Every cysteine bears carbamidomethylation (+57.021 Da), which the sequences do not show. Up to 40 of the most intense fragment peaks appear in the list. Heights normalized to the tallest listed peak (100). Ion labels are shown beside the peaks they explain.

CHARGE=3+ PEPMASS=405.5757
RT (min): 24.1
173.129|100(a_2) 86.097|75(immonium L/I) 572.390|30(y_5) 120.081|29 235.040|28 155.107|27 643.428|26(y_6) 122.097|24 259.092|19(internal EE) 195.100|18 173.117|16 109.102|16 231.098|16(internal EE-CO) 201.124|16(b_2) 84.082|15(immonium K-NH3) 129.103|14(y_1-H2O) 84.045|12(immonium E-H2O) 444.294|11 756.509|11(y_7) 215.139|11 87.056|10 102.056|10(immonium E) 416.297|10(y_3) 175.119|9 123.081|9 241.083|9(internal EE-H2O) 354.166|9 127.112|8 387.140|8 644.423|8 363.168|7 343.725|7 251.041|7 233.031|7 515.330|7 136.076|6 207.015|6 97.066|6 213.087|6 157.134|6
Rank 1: SLEELAGVLRK (prob. 0.99)
Modifications: none; Chemical formula: C53H95N15O17; Monoisotopic mass: 1213.7030 Da; Error: +1.8 ppm; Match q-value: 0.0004; Protein match: Uncharacterized protein (NITMOv2_4807, A0A0K2GJP3); Position in protein: 194-204; Protein's organism: Nitrospira moscoviensis; Order not shown by the fragments: S1-L2, G7-V8, L9-K11

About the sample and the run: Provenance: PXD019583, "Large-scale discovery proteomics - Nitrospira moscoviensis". The sample was taken from Nitrospira moscoviensis. Recorded for this sample: strain: M-1; genome: NZ_CP011801.1; material: cells; medium: NOB mineral salts medium with nitrite; setting: membrane bioreactor, steady state; extract: membrane protein fraction (DDM solubilised). Protease for the digest: trypsin. These spectra were measured on Q Exactive.